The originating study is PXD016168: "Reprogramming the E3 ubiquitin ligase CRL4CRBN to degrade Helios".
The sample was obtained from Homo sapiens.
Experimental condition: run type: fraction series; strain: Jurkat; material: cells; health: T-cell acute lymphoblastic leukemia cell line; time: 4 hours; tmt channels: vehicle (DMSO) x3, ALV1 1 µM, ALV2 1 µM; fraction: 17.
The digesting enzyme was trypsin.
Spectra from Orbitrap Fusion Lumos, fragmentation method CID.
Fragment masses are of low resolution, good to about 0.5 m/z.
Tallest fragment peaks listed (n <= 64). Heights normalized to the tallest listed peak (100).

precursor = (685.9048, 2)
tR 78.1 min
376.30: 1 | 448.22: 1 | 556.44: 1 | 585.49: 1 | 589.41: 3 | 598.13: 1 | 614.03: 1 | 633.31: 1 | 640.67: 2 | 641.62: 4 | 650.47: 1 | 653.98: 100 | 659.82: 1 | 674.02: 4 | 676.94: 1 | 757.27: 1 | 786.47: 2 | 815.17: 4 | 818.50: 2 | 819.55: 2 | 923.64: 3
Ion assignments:
| m/z | ion |
|---|---|
| 786.47 | b5 |
| 923.64 | y8 |
Top candidate: [+229.1629]-AM[+15.9949]PLQPSILR (confidence 60%)
Observed mass: 1369.795 Da